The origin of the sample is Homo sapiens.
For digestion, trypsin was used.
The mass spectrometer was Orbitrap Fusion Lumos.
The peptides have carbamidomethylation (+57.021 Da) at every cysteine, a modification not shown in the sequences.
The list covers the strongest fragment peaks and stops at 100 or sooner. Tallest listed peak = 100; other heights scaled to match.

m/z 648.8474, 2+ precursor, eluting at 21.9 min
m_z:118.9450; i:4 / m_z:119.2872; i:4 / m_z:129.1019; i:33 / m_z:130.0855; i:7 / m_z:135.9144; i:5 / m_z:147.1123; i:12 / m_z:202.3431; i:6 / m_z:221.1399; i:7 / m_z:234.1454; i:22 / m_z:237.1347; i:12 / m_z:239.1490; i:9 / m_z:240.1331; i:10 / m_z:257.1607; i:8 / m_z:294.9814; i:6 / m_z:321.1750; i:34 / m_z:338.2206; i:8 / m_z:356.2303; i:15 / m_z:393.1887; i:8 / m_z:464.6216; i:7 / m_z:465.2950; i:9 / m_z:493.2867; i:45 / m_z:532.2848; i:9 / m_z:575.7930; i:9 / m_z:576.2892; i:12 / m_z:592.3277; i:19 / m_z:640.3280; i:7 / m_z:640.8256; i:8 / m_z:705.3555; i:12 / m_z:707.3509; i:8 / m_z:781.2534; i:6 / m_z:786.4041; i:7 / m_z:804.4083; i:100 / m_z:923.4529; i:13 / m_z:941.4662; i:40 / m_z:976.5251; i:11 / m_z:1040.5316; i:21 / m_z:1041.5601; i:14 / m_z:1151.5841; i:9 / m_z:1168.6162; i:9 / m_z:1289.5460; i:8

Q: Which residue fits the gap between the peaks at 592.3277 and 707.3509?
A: gap=115.0232; residue=aspartate (D); residue mass=115.0269

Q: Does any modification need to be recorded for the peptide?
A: None.

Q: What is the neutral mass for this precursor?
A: 1295.680 Da, the result of (m/z minus 1.00728) times 2.

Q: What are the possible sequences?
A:
* KQVHPDTGISSK - 99%

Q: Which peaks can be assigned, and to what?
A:
* 129.1019 = y1-H2O
* 130.0855 = y1-NH3
* 147.1123 = y1
* 234.1454 = y2
* 237.1347 = internal-VH
* 239.1490 = b2-H2O
* 240.1331 = b2-NH3
* 257.1607 = b2
* 321.1750 = y3
* 338.2206 = b3-H2O
* 356.2303 = b3
* 465.2950 = a4
* 493.2867 = b4
* 532.2848 = b10^2
* 575.7930 = b11^2
* 576.2892 = y11-NH3^2
* 592.3277 = y6
* 640.3280 = p-NH3^2
* 640.8256 = p-NH3^2+i
* 705.3555 = b6
* 707.3509 = y7
* 786.4041 = y8-H2O
* 804.4083 = y8
* 923.4529 = y9-H2O
* 941.4662 = y9
* 976.5251 = b9
* 1040.5316 = y10
* 1151.5841 = y11-NH3

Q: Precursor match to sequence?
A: The error is -2.4 ppm, given a calculated m/z of 648.8490.

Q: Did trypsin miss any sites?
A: 1, located after K1.

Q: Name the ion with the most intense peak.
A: You are looking at y8 at m/z 804.4083, which corresponds to the last 8 residues (PDTGISSK), charge 1+.